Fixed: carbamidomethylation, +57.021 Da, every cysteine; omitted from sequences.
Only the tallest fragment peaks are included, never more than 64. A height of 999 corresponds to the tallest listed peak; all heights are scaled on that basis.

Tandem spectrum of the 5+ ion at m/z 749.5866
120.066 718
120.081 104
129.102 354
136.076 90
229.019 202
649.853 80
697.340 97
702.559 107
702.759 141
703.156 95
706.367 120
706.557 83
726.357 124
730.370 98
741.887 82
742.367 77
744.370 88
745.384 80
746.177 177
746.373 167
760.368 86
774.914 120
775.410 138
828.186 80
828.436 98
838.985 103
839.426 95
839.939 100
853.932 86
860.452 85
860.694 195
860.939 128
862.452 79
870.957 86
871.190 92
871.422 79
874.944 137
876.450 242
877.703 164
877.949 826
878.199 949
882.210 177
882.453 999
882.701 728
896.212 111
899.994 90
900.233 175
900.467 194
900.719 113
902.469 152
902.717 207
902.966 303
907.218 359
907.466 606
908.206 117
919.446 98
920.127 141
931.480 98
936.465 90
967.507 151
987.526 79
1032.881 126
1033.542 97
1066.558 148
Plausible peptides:
  KRIVITGDADIDHDQALAQAIKEAKEQHPDMSVT 60%
Peaks accounted for:
120.066	y1
775.410	b14++
839.426	b15++
874.944	b16++
931.480	b17++
1066.558	b20++
746.177	precursor-NH3^5
746.373	precursor-NH3^5 isotope

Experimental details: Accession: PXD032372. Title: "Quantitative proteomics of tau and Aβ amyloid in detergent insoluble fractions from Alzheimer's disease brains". The sample was sourced from Homo sapiens. 1% sarkosyl extraction of frontal cortex, 100,000g pellet, trypsin or Lys-N digestion, stable isotope labelled standards, label-free LC-MS/MS on Orbitrap. Conditions of this sample: material: frontal cortex; clinical group: Alzheimer's disease. The sample was digested using Lys-N. The mass spectrometer used was Orbitrap Eclipse, with HCD as the fragmentation method.